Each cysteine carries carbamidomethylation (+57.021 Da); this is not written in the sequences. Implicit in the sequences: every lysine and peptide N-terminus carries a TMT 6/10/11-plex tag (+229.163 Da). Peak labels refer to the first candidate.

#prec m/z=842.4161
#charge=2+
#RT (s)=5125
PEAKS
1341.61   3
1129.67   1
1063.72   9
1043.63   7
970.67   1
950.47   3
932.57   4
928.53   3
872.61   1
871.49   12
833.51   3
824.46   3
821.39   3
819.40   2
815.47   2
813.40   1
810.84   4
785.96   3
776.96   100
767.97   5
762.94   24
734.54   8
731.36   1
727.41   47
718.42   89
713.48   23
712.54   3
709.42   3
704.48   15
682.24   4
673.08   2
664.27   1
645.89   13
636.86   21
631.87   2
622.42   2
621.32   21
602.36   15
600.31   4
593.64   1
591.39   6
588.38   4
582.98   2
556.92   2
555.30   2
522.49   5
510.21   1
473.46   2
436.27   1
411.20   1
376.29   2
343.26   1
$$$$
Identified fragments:
950.47	y8
1063.72	y9 +L
1341.61	y11 +YD
621.32	b3 +LYD
734.54	b4 +L
871.49	b5 +H
928.53	b6 +G
1043.63	b7 +D
522.49	b7 2+
602.36	b8 2+ +C
645.89	b9 2+ +S
727.41	b10 2+ +Y
776.96	b11 2+ +V
932.57	y8-H2O
636.86	b9-H2O 2+
718.42	b10-H2O 2+
833.51	p-H2O 2+
622.42	b3 13C
872.61	b5 13C
Sequences that fit: {"LYDLHGDCSYVL": "near certain"}
Elemental formula: C73[13C]4H115N16[15N]O23S; Calculated mass: 1682.8177 Da; Explained intensity: 74%; Bond coverage: 10 of 11; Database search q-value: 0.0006; Organism: Homo sapiens; Neutral mass: 1682.818 Da

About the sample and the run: Organism of origin: Homo sapiens. The digestion used trypsin. Setup: Orbitrap Fusion Lumos, CID. Low-resolution MS/MS; allow 0.5 m/z on fragment masses.